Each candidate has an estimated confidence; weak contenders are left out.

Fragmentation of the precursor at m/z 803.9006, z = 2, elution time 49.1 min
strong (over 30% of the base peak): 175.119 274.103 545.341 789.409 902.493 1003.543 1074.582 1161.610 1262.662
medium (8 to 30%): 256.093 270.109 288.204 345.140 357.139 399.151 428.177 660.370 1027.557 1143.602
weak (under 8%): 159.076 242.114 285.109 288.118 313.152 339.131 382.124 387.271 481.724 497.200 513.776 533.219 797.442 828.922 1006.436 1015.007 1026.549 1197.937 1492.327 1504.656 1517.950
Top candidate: ASDATSATLEDGTVLR, probability 99%
Theoretical neutral mass: 1605.7846 Da; Precursor mass error: +1.3 ppm; Bonds covered: 13 of 15; Protein match: CrtY (crtY, G3G010); Residues: 126-141; Organism: Candidatus Thiodictyon; Neutral mass: 1605.787 Da
Marked peaks: 175.119 = y1 +R | 288.204 = y2 +L | 387.271 = y3 +V | 545.341 = y5 +GT | 660.370 = y6 +D | 789.409 = y7 +E | 902.493 = y8 +L | 1003.543 = y9 +T | 1074.582 = y10 +A | 1161.610 = y11 +S | 1262.662 = y12 +T | 159.076 = b2 +AS | 274.103 = b3 +D | 345.140 = b4 +A | 533.219 = b6 +TS | 1143.602 = y11-H2O | 256.093 = b3-H2O | 428.177 = b5-H2O | 270.109 = internal-DAT-H2O | 288.118 = internal-DAT

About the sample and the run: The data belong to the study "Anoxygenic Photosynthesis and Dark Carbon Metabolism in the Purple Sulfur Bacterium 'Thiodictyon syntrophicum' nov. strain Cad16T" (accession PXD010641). Sample origin: Candidatus Thiodictyon syntrophicum str. Cad16. Proteins were subjected to digestion with trypsin. Acquisition details: instrument Q Exactive, fragmentation HCD.